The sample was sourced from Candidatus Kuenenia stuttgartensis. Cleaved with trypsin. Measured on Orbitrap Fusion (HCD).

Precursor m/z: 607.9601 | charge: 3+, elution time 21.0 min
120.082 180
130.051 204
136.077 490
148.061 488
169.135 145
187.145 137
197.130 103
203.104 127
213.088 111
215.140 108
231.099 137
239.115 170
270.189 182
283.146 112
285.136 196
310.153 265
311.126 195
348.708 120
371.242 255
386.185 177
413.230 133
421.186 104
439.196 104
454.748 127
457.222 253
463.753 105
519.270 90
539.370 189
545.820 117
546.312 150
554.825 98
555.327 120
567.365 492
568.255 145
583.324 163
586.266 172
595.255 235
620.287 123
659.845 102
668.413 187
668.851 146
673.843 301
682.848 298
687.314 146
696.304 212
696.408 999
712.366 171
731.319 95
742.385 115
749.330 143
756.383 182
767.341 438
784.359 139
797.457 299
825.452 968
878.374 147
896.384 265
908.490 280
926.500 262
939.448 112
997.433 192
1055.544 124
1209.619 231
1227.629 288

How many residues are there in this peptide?
The peptide is 15 residues long.

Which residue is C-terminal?
The residue is glutamate (E).

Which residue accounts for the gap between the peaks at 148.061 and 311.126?
Observed difference: 163.065. Matching residue: tyrosine (Y). Residue mass: 163.063.

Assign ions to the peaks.
148.06 = y1 +E; 311.13 = y2 +Y; 595.26 = y4 +HF; 696.30 = y5 +T; 767.34 = y6 +A; 896.38 = y7 +E; 997.43 = y8 +T; 215.14 = b2 +LT; 371.24 = b3 +R; 567.37 = b5 +PV; 696.41 = b6 +E; 348.71 = b6++; 825.45 = b7 +E; 413.23 = b7++; 926.50 = b8 +T; 463.75 = b8++; 1055.54 = b9 +E; 1227.63 = b11 +AT; 682.85 = b12++ +H; 756.38 = b13++ +F; 130.05 = y1-H2O; 749.33 = y6-H2O; 878.37 = y7-H2O; 197.13 = b2-H2O; 908.49 = b8-H2O; 454.75 = b8-H2O++; 519.27 = b9-H2O++; 1209.62 = b11-H2O; 673.84 = b12-H2O++; 187.15 = a2; 539.37 = a5; 668.41 = a6; 797.46 = a7; 203.10 = ET-CO internal; 213.09 = ET-H2O internal; 231.10 = ET internal; 239.12 = TH internal; 285.14 = HF internal; 310.15 = ATH internal; 386.19 = THF internal; 439.20 = EATH internal; 457.22 = ATHF internal; 120.08 = imm(F); 136.08 = imm(Y)

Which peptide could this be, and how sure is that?
LTRPVEETEATHFYE [firm]

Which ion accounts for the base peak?
m/z 696.408 is b6: the first 6 residues (LTRPVE), charge 1+.

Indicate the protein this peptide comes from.
DUF11 domain-containing protein (KSMBR1_1738, A0A2C9CHK8, Kuenenia stuttgartiensis), residues 535 to 549 (not unique: other genes encoding it, 1).

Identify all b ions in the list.
b2, b3, b5, b6, b7, b8, b9, b11, b12 and b13.

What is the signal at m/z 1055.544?
m/z 1055.544 is due to b9, that is, the first 9 residues (LTRPVEETE), charge 1+.